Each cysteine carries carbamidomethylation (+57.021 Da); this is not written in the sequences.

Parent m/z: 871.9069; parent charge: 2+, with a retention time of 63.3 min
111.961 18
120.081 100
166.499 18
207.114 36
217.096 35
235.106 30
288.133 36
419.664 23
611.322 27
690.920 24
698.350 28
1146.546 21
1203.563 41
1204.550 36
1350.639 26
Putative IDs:
- FSASFGETFASGPYFK (good, 90%)
PTMs: none
Precursor mass error: +0.3 ppm
Intensity explained: 76%
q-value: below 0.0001
From protein: MCE-family protein MCE1C (mce1C, A0A654ZVJ4)
Residues: 290-305
Fragment annotation:
- imm. F, 120.081
- a2, 207.114
- b2-H2O, 217.096
- b2, 235.106
- b3-H2O, 288.133
- y5, 611.322
- y6, 698.350
- y10, 1146.546
- y11, 1203.563
- y12, 1350.639

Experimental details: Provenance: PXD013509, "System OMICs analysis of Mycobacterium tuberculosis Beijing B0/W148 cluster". Taxonomy: Mycobacterium tuberculosis. The digestion used trypsin. The instrument used was Q Exactive.